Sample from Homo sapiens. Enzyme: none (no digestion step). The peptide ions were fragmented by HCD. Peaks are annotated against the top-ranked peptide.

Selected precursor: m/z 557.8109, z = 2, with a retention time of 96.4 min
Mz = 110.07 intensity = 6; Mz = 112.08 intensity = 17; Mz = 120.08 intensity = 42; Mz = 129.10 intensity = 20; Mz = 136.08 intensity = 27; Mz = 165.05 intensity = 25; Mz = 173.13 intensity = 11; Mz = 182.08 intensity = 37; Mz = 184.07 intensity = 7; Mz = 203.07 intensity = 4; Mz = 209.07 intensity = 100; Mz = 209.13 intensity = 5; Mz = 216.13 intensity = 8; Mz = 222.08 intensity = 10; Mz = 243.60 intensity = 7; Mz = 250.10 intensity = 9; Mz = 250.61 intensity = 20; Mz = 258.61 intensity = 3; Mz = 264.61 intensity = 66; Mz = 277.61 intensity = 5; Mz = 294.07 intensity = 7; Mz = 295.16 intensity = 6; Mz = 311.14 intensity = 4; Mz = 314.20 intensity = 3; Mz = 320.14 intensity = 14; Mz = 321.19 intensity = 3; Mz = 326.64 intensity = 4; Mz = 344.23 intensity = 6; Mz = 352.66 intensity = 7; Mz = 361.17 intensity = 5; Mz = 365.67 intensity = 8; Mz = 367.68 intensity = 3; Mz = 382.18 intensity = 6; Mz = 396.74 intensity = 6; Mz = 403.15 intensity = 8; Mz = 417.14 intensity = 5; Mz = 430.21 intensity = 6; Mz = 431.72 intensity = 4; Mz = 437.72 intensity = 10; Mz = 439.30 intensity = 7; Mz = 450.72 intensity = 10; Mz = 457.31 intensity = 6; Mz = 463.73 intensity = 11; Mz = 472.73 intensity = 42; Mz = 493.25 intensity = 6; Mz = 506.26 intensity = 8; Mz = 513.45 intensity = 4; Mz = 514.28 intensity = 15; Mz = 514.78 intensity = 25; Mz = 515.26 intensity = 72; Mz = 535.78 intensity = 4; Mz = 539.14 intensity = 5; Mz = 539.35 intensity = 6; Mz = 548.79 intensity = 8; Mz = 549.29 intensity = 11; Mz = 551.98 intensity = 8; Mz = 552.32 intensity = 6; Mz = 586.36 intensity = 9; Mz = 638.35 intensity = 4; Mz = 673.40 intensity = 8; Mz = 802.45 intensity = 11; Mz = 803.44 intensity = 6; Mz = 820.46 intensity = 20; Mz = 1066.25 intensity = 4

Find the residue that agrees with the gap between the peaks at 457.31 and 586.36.
The gap is 129.05, which matches glutamate (E), residue mass 129.04.

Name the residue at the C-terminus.
Tyrosine, written Y.

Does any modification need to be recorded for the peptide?
No, nothing to report.

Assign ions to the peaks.
y1	182.08
y2	295.16
b2	216.13
b3	344.23
b4	457.31
b5	586.36
b7	820.46
b4-H2O	439.30
b7-H2O	802.45
precursor-NH3++	549.29
imm(F)	120.08
imm(Y)	136.08

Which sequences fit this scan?
KSKLEFSIY
Certainty: 0.99

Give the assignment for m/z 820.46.
You are looking at b7 at m/z 820.46, which corresponds to the first 7 residues (KSKLEFS), charge 1+.